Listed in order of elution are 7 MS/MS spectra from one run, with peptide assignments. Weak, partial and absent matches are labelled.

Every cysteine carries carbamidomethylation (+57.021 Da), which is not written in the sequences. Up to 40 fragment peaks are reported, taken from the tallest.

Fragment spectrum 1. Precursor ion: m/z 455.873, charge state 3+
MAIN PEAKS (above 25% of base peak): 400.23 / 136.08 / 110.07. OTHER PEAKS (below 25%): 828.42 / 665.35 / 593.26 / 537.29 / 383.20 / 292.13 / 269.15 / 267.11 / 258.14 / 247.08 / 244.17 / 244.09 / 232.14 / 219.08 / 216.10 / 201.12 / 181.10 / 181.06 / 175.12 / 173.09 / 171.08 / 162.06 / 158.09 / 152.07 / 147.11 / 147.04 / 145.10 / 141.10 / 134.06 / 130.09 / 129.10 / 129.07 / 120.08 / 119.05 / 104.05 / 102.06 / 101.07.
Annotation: Imm-Q = 101.07, Imm-M = 104.05, Imm-H = 110.07, Imm-Y = 136.08, y1-NH3 = 158.09, y1 = 175.12, int(QD-CO) = 216.10, int(DM-CO) = 219.08, int(QD) = 244.09, int(DM) = 247.08, y4++ = 269.15, b2 = 292.13, y3-NH3 = 383.20, y3 = 400.23, y4 = 537.29, y9-NH3++ = 593.26, y5 = 665.35, y6 = 828.42
Possible sequences: {"YQDMYQHPQR": 0.99}
Bond coverage: 6 of 9
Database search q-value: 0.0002

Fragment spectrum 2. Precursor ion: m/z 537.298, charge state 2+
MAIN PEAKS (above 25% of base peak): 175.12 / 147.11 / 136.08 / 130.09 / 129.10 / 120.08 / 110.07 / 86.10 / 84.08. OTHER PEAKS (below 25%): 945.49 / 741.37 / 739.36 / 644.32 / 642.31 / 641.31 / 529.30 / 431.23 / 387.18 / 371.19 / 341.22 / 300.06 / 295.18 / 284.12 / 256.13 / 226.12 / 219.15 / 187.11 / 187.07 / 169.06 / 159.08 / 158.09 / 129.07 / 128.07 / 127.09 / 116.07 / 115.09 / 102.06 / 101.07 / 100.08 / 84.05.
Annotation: Imm-K-NH3 = 84.08, Imm-L/I = 86.10, y1-H2O = 129.10, y1-NH3 = 130.09, y1 = 147.11, b7-H2O = 739.36, y9 = 945.49
Possible sequences: {"KPDDVTTGLK": 0.60}

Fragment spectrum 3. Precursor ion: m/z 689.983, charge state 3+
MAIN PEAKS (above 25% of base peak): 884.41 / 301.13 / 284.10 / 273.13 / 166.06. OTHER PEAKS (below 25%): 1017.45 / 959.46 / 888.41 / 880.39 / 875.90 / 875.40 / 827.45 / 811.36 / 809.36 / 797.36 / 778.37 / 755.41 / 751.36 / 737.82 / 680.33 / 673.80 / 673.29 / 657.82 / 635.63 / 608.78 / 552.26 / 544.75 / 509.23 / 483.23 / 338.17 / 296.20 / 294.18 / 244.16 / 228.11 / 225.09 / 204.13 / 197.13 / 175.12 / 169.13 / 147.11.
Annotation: y1 = 147.11, a2 = 273.13, y2 = 294.18, b2 = 301.13, int(PDRN) = 483.23, y4 = 552.26, y16+++ = 635.63, y5 = 680.33, y6 = 751.36, y13++ = 778.37, y15-H2O++ = 875.40, y15-NH3++ = 875.90, y15++ = 884.41, y7 = 888.41, y8 = 959.46
Possible sequences: {"YHPDRNPNDAHAQEEFK": 0.99}
Bond coverage: 10 of 16
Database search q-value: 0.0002

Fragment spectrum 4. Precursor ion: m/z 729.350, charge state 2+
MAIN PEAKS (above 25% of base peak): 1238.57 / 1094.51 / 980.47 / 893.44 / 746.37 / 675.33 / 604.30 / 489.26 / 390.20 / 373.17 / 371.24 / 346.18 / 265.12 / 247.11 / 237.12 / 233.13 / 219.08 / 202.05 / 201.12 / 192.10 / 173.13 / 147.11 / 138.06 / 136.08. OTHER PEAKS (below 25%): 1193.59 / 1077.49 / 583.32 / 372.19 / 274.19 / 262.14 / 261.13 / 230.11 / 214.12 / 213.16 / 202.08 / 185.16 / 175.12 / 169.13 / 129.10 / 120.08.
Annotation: Imm-F = 120.08, y1-H2O = 129.10, Imm-Y = 136.08, y1 = 147.11, int(TV-CO) = 173.13, int(TV) = 201.12, int(NS) = 202.08, int(VN) = 214.12, a2 = 237.12, b2-H2O = 247.11, y2 = 262.14, b2 = 265.12, b3-H2O = 346.18, y3-H2O = 372.19, y3-NH3 = 373.17, y3 = 390.20, y4 = 489.26, y5 = 604.30, y6 = 675.33, y7 = 746.37, y8 = 893.44, y9 = 980.47, y10-NH3 = 1077.49, y10 = 1094.51, y11 = 1193.59
Possible sequences: {"YTVNSFAADVQDK": 0.99}
Bond coverage: 11 of 12
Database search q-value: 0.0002

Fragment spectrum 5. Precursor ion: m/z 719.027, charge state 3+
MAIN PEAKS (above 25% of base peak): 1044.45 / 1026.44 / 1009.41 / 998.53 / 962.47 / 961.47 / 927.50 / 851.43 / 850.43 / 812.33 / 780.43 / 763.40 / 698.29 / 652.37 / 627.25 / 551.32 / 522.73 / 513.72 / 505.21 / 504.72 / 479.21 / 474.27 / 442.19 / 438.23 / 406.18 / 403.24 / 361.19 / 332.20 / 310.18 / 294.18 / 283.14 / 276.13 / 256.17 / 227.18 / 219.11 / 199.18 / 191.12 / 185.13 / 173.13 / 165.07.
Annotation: int(IA) = 185.13, int(AF-CO) = 191.12, int(AF) = 219.11, int(FQ) = 276.13, y2 = 310.18, int(IAF) = 332.20, b7-H2O++ = 406.18, y4 = 438.23, b8-NH3++ = 442.19, b9++ = 479.21, b10-H2O++ = 513.72, b10++ = 522.73, y5 = 551.32, b5-NH3 = 627.25, y6 = 652.37, b6-NH3 = 698.29, y7-NH3 = 763.40, y7 = 780.43, b7-NH3 = 812.33, y8 = 927.50, y9 = 998.53, b10-H2O = 1026.44, b10 = 1044.45
Possible sequences: {"QNTHYANAGSIAFQTLGAYK": 0.90}
Bond coverage: 9 of 19
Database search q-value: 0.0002

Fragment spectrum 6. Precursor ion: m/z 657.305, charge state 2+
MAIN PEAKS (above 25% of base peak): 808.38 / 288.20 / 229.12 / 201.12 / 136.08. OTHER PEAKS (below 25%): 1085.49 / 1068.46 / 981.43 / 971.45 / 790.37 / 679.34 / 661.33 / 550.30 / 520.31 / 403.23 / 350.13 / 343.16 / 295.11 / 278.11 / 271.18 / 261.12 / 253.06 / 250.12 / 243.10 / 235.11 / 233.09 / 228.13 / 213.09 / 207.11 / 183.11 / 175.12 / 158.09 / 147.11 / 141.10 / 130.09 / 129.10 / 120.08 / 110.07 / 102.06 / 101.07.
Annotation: Imm-E = 102.06, Imm-F = 120.08, Imm-Y = 136.08, y1-NH3 = 158.09, y1 = 175.12, a2 = 201.12, int(LN) = 228.13, b2 = 229.12, int(NY-CO) = 250.12, y2-NH3 = 271.18, int(NY) = 278.11, y2 = 288.20, b3 = 343.16, y3 = 403.23, y4 = 550.30, y5-H2O = 661.33, y5 = 679.34, y6-H2O = 790.37, y6 = 808.38, y7 = 971.45, y8-NH3 = 1068.46, y8 = 1085.49
Possible sequences: {"DLNYEEFDLR": 0.99}
Bond coverage: 8 of 9
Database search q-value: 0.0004

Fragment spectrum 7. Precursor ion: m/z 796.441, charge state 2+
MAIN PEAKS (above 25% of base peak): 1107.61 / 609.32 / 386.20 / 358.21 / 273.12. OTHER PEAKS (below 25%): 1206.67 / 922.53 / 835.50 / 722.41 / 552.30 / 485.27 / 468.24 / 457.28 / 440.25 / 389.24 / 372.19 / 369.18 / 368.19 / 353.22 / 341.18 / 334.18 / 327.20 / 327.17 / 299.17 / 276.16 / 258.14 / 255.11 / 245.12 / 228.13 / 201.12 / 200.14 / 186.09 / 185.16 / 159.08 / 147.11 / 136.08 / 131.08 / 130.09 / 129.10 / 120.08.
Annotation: y1-H2O = 129.10, y1-NH3 = 130.09, a2 = 131.08, Imm-Y = 136.08, y1 = 147.11, b2 = 159.08, int(AN) = 186.09, int(NL-CO) = 200.14, int(SI) = 201.12, int(NL) = 228.13, a3 = 245.12, b3-H2O = 255.11, y2-H2O = 258.14, b3 = 273.12, y2 = 276.16, int(ANL) = 299.17, int(NLV) = 327.20, int(IGY) = 334.18, a4 = 358.21, b4-H2O = 368.19, b4-NH3 = 369.18, int(VGQS) = 372.19, b4 = 386.20, y3 = 389.24, a5 = 457.28, b5-NH3 = 468.24, b5 = 485.27, y4 = 552.30, y5 = 609.32, y6 = 722.41, y7 = 835.50, y8 = 922.53, y10 = 1107.61, y11 = 1206.67
Possible sequences: {"SANLVGQSIIGYLEK": 0.99}
Bond coverage: 12 of 14
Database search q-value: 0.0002

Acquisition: The study covers Caenorhabditis elegans and Homo sapiens. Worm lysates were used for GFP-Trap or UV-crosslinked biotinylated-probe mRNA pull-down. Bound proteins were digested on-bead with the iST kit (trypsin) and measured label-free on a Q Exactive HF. The digestion used trypsin. Fragmentation was carried out by HCD, with Q Exactive HF as the instrument.